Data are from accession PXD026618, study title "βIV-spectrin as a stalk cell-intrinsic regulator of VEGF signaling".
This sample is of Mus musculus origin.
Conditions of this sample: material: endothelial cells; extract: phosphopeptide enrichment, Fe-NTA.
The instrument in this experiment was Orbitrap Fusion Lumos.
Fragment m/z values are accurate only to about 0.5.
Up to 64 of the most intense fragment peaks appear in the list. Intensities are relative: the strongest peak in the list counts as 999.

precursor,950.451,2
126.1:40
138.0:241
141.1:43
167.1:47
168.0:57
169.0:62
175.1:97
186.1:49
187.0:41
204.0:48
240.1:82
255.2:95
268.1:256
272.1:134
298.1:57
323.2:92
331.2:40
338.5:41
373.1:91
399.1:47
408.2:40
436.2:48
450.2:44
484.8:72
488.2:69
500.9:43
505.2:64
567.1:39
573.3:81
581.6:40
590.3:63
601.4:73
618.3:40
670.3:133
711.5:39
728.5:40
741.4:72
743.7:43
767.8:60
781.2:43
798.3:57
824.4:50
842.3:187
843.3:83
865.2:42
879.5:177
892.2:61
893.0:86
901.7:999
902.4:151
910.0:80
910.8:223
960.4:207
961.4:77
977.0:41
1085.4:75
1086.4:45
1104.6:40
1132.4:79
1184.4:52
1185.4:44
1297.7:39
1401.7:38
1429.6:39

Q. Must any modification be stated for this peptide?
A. Yes, cyclisation to pyroglutamate on the N-terminus and phosphorylation on S5.

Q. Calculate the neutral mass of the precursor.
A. 1898.887 Da, obtained as 2 × (m/z − 1.00728).

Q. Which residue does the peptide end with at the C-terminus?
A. Residue: arginine (R).

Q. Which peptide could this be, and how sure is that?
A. [Gln->pyro-Glu]-QRPAS[Phospho]LVQDTAPAETPR, 99%

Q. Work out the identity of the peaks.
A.
y1	175.1
a2	240.1
y2-17	255.2
b2	268.1
y2	272.1
y3	373.1
a4	408.2
b4	436.2
b5-98	505.2
y5	573.3
b6-98	618.3
y6	670.3
y7	741.4
y15-98^2	767.8
b7-17	798.3
y8-18	824.4
y8	842.3
y8 M+1	843.3
parent-98^2	901.7
b9-98	960.4
b9-98 M+1	961.4
b11-98	1132.4
y12	1297.7
b14-98	1429.6